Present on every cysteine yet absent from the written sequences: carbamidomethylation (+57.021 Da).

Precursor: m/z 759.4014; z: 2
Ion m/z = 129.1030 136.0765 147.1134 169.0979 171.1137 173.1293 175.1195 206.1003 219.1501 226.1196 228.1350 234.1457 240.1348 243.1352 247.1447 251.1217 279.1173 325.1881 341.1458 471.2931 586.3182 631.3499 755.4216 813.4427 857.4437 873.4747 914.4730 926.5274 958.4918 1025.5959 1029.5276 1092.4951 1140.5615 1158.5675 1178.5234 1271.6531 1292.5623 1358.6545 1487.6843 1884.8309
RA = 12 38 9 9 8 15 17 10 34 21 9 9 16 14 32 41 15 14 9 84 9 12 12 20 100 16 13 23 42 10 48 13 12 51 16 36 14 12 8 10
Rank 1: FVIEATPENIASAR, 99%
PTMs: none | Elemental formula: C67H108N18O22 | Error: -0.2 ppm | Matched intensity: 47%
Peak identities:
175.1195  y1
631.3499  y6
857.4437  y8
958.4918  y9
1029.5276  y10
1158.5675  y11
1271.6531  y12
247.1447  b2
1140.5615  y11-H2O
219.1501  a2
228.1350  internal NI
243.1352  internal IE
341.1458  internal PEN

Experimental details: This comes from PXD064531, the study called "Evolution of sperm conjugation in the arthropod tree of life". Sample conditions: organism: Cuerna striata; material: spermatostyles (pooled from several males); extract: SDS-PAGE gel slice, in-gel tryptic digest; fraction: gel slice 2. Protease for the digest: trypsin. The data come from Orbitrap Fusion Lumos.